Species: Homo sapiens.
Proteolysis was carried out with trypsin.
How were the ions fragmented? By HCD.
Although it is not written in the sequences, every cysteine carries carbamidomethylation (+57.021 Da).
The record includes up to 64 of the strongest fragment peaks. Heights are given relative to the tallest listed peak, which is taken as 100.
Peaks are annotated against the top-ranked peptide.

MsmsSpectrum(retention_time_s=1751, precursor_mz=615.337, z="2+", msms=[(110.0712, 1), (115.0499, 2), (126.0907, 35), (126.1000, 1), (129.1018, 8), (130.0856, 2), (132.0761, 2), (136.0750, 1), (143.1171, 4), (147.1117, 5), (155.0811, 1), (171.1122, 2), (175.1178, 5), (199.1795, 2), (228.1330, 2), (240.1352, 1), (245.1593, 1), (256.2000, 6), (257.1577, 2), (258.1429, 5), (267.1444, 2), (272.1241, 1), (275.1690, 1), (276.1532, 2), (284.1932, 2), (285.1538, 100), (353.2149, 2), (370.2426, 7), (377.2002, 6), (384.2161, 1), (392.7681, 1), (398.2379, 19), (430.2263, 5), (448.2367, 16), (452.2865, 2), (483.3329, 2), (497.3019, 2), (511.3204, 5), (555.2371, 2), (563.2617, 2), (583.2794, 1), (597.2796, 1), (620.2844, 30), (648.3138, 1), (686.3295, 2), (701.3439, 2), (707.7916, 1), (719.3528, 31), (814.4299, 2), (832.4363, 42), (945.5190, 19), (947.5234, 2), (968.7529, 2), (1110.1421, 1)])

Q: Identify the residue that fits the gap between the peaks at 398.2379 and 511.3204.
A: Gap: 113.0825 | Match: leucine or isoleucine (L/I) | Residue mass: 113.0841

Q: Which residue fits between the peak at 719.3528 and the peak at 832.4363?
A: Gap: 113.0835 | Match: leucine or isoleucine (L/I) | Residue mass: 113.0841

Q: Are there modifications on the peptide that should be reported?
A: Yes, this peptide has acetylation on the N-terminus.

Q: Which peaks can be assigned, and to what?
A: 147.1117 y1 | 276.1532 y2 | 377.2002 y3 | 448.2367 y4 | 563.2617 y5 | 620.2844 y6 | 719.3528 y7 | 832.4363 y8 | 945.5190 y9 | 285.1538 b3 | 398.2379 b4 | 511.3204 b5 | 129.1018 y1-H2O | 130.0856 y1-NH3 | 258.1429 y2-H2O | 430.2263 y4-H2O | 701.3439 y7-H2O | 814.4299 y8-H2O | 267.1444 b3-H2O | 257.1577 a3 | 370.2426 a4 | 272.1241 int(VGD)

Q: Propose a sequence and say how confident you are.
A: (+42.01)-GGKIIVGDATEK
Certainty: 0.98